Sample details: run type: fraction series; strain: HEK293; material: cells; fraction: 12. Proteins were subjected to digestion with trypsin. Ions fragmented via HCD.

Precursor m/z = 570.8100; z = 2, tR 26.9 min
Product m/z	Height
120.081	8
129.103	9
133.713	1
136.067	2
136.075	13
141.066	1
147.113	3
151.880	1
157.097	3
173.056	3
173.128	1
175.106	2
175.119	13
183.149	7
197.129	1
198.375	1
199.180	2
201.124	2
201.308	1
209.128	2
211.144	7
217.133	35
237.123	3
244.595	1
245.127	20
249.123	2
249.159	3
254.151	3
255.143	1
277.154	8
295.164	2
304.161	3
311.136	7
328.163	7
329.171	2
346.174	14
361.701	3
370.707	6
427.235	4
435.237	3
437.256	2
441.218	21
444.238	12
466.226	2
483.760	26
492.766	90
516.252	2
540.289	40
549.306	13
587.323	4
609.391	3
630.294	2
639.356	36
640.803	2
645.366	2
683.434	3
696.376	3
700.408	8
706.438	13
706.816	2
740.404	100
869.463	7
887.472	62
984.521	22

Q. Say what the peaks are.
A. y1+ +R 175.12, y2+ +E 304.16, y3+ +H 441.22, y4+ +V 540.29, y5+ +V 639.36, y6+ +T 740.40, y6++ 370.71, y7+ +F 887.47, y7++ 444.24, y8+ +P 984.52, y8++ 492.77, b1+ +[Carbamyl]-L 157.10, b2+ +P 254.15, b6+ 700.41, b8++ +HE 483.76, y6-H2O++ 361.70, y7-H2O+ 869.46, y7-H2O++ 435.24, a1+ 129.10, int TV-CO 173.13, int TV 201.12, int PF-CO 217.13, int PF 245.13, int FT 249.12, int PFT-H2O 328.16, int PFT 346.17, immonium F 120.08

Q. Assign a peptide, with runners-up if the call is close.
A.
1. [Carbamyl]-LPFTVVHER: very strong